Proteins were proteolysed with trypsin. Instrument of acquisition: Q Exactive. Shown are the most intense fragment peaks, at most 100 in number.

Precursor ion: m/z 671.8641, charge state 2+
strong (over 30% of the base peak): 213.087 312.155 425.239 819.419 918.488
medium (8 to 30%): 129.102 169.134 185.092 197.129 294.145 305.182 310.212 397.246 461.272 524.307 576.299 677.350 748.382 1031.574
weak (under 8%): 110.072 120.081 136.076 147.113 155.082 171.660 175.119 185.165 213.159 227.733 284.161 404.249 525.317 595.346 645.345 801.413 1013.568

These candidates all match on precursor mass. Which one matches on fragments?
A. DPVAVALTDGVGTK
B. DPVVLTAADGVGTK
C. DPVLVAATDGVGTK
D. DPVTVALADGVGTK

Answer: C
How many b and y ions match? 9 for A, 10 for B, 15 for C and 8 for D.

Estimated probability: 0.99
Marked peaks: 129.102 (y1-H2O+), 147.113 (y1+), 169.134 (PV-CO internal), 185.092 (a2+), 185.165 (VL-CO internal), 197.129 (PV internal), 213.087 (b2+), 213.159 (VL internal), 284.161 (a3+), 294.145 (b3-H2O+), 305.182 (y3+), 310.212 (PVL internal), 312.155 (b3+), 397.246 (a4+), 404.249 (y4+), 425.239 (b4+), 461.272 (y5+), 524.307 (b5+), 576.299 (y6+), 595.346 (b6+), 677.350 (y7+), 748.382 (y8+), 801.413 (y9-H2O+), 819.419 (y9+), 918.488 (y10+), 1013.568 (y11-H2O+), 1031.574 (y11+)